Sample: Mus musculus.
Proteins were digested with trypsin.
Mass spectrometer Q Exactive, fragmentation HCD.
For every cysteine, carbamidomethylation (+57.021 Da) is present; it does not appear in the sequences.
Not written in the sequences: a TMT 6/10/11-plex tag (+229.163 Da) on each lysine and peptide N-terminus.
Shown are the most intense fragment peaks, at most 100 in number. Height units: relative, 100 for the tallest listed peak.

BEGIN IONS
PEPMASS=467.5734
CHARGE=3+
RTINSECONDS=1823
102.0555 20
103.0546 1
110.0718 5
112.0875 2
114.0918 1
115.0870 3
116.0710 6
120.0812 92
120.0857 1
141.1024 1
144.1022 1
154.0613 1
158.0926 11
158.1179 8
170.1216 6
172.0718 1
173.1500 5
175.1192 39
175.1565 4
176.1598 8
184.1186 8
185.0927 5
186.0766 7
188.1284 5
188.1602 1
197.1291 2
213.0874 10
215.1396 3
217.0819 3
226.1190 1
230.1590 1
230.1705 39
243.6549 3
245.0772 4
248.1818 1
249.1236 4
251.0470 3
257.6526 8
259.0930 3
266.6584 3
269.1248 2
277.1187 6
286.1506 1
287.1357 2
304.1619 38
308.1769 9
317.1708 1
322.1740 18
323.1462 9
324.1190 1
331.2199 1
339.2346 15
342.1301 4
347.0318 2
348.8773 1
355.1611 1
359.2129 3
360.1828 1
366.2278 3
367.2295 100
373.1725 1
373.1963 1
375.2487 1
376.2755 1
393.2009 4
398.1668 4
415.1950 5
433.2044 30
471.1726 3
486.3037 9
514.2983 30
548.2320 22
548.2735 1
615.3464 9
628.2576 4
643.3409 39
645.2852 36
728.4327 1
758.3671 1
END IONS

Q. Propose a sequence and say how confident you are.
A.
1) HFEIPDEER (confident, 99%)

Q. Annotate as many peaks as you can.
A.
  102.0555 E immonium
  110.0718 H immonium
  112.0875 R-NH3 immonium
  120.0812 F immonium
  158.0926 y1-NH3+
  175.1192 y1+
  184.1186 b1++
  185.0927 PD-CO internal
  213.0874 PD internal
  217.0819 DE-CO internal
  230.1705 tag ion
  245.0772 DE internal
  249.1236 FE-CO internal
  257.6526 b2++
  259.0930 EE internal
  277.1187 FE internal
  286.1506 y2-H2O+
  287.1357 y2-NH3+
  304.1619 y2+
  322.1740 b3++
  323.1462 y5++
  324.1190 PDE-H2O internal
  339.2346 a1+
  342.1301 PDE internal
  367.2295 b1+
  415.1950 y3-H2O+
  433.2044 y3+
  471.1726 PDEE internal
  486.3037 a2+
  514.2983 b2+
  548.2320 y4+
  615.3464 a3+
  628.2576 y5-NH3+
  643.3409 b3+
  645.2852 y5+
  758.3671 y6+

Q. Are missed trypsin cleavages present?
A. Missed sites: 0.

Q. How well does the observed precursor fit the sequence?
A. That is an error of +3.5 ppm, since the calculated m/z is 467.5718.